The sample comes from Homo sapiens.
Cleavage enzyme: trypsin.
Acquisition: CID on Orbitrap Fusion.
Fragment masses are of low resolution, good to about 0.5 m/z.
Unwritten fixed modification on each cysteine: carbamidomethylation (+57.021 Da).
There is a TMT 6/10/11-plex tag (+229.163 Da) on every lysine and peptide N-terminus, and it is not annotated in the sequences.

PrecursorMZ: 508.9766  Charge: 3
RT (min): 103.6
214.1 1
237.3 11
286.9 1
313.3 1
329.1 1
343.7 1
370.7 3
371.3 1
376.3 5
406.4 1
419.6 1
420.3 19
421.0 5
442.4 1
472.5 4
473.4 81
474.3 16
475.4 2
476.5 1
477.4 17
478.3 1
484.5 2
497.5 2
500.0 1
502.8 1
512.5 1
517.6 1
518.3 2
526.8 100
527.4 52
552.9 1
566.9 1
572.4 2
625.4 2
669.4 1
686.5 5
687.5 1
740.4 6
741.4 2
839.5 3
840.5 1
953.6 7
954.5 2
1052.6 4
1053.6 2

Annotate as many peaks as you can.
237.3 y(2)^2
370.7 b(5)^2
376.3 y(1)
420.3 b(6)^2
473.4 y(2)
474.3 y(2) M+1
477.4 b(7)^2
526.8 b(8)^2
625.4 b(4)
686.5 y(4)
687.5 y(4) M+1
740.4 b(5)
741.4 b(5) M+1
839.5 b(6)
840.5 b(6) M+1
953.6 b(7)
954.5 b(7) M+1
1052.6 b(8)
1053.6 b(8) M+1

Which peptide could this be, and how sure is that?
GPQIDVNVPK
Confidence in the match: 99%
Runners-up: n/a